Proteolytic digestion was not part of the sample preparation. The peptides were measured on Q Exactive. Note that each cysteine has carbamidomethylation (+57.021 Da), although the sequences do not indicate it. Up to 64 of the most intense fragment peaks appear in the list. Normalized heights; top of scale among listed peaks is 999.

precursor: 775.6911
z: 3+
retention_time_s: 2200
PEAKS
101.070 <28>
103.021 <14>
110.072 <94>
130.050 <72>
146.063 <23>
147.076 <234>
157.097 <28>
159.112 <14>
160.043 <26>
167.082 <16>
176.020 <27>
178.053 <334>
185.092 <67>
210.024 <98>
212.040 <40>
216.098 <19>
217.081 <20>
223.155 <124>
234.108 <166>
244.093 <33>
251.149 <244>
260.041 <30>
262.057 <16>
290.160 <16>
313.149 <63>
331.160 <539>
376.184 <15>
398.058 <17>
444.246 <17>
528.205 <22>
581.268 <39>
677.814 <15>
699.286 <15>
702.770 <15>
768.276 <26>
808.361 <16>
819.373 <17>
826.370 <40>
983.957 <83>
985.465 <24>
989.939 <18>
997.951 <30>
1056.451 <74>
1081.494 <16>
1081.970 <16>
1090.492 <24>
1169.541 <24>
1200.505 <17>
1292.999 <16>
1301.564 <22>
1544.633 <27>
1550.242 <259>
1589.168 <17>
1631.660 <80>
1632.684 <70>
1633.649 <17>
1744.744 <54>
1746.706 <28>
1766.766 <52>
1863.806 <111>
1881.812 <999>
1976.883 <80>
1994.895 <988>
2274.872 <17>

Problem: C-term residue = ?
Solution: Glutamine [Q].

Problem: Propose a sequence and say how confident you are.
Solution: HLSQDTGSPSGMRPWEDLPSQ 99%

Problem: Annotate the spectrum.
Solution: 101.070: Imm-Q, 110.072: Imm-H, 130.050: y1-NH3, 147.076: y1, 157.097: internal SP-CO, 167.082: internal SP-H2O, 185.092: internal SP, 216.098: y2-H2O, 217.081: y2-NH3, 223.155: a2, 234.108: y2, 244.093: internal QD, 251.149: b2, 313.149: y3-H2O, 331.160: y3, 444.246: y4, 528.205: internal PWED, 581.268: b5, 677.814: b13 2+, 808.361: b8-H2O, 819.373: b15 2+, 826.370: b8, 997.951: b18 2+, 1863.806: b17-H2O, 1881.812: b17, 1976.883: b18-H2O, 1994.895: b18

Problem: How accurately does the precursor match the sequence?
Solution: +1.0 ppm, based on a calculated m/z of 775.6903.

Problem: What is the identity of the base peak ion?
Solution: m/z 1881.812 is due to b17, that is, the first 17 residues (HLSQDTGSPSGMRPWED), charge 1+.

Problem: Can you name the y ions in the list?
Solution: y1, y2, y3 and y4.